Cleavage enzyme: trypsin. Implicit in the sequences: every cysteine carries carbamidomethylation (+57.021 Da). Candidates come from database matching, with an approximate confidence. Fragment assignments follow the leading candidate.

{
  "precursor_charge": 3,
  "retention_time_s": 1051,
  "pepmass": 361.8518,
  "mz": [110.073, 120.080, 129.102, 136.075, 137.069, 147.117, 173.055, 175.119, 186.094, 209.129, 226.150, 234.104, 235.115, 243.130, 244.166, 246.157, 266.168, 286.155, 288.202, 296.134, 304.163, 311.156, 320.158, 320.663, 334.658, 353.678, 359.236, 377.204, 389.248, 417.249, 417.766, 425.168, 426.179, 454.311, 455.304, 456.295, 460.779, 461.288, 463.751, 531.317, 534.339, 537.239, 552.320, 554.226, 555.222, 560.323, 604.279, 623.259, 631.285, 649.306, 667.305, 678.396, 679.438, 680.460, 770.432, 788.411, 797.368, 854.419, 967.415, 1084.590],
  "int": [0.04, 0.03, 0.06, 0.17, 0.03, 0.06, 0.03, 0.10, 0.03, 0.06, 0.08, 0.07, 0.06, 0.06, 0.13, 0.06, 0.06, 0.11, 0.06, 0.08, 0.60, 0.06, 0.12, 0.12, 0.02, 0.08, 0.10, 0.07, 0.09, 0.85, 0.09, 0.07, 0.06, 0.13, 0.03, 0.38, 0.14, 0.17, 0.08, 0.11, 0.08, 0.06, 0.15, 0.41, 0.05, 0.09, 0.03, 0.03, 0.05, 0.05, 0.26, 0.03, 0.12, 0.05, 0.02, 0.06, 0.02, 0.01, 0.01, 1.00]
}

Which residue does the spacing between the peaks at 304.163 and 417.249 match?
gap=113.086; residue=leucine or isoleucine (L/I); residue mass=113.084

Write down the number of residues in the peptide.
Peptide length = 9 residues.

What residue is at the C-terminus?
Arginine, written R.

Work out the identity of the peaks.
immonium H (110.073) | y1+ (175.119) | y3++ (209.129) | y2-H2O+ (286.155) | b3+ (296.134) | y2+ (304.163) | y3+ (417.249) | b5+ (554.226) | b6-H2O+ (649.306) | b6+ (667.305) | y6+ (788.411)

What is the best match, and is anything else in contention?
GTHEELLER
Estimated probability: 99%
Other contenders: none found

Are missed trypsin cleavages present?
There are none.